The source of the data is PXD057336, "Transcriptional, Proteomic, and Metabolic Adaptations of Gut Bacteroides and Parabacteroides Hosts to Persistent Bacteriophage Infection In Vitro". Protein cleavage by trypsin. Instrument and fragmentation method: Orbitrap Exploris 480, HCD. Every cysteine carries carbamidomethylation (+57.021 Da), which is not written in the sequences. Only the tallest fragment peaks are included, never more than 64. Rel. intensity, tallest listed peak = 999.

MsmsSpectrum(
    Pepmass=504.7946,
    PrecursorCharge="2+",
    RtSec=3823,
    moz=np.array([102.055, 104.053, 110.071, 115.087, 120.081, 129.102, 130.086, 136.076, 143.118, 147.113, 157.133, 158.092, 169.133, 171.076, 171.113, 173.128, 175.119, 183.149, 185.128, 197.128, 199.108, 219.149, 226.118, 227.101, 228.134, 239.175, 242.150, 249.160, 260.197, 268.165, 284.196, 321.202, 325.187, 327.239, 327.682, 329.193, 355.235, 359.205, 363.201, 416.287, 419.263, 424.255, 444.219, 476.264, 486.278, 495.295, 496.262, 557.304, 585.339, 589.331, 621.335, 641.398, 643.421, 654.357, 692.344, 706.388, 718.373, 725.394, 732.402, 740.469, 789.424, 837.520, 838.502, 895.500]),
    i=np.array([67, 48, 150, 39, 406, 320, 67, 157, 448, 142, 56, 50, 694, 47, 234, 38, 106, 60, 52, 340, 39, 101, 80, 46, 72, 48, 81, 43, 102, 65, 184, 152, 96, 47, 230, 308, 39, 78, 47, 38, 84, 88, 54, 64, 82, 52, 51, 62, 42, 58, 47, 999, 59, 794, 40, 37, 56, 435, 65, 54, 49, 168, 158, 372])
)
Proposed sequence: IGIAPLDGPR
Estimated confidence: high, 99%
Alternatives: none
Intensity explained: 37%
Cleavages seen: 8 of 9
Observed mass: 1007.575 Da
Explained peaks: {"a2": 143.118, "y1-NH3": 158.092, "b2": 171.113, "y1": 175.119, "GIA internal": 242.150, "b3": 284.196, "a4": 327.239, "y6(2+)": 327.682, "y3": 329.193, "b4": 355.235, "y7(2+)": 363.201, "y4": 444.219, "y5": 557.304, "y6": 654.357, "y7": 725.394, "y9": 895.500}
Likely also present: GLPVPQVVAK [z=2] - y1 147.113, b3 268.165, y4 416.287, y6 641.398, y7 740.469, y8 837.520